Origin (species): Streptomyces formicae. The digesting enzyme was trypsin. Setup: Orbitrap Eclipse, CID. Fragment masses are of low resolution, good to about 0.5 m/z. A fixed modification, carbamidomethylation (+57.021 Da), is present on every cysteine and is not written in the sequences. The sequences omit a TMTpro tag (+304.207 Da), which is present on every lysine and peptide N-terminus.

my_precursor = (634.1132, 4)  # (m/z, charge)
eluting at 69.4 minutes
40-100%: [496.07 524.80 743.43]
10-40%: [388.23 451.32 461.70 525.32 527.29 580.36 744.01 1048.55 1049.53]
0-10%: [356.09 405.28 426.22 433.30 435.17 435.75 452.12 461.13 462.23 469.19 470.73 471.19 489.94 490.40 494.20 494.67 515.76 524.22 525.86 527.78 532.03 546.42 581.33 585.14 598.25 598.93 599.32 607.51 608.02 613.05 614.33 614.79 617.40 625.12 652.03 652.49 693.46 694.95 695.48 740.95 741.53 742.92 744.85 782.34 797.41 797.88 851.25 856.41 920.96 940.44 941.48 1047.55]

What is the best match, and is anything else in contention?
  FAGSDSALKPEEIEK - 99%

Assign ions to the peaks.
* 451.32 = y1
* 452.12 = y1 M+1
* 461.70 = b7-H2O++
* 470.73 = b7++
* 524.80 = y6++
* 527.29 = b8++
* 580.36 = y2 or b3
* 652.03 = y12+++
* 693.46 = y3
* 740.95 = y7++
* 743.43 = b9++
* 797.41 = y8++
* 920.96 = b12++
* 940.44 = b7
* 941.48 = b7 M+1
* 1048.55 = y6
* 1049.53 = y6 M+1

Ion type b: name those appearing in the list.
b7, b8, b9 and b12.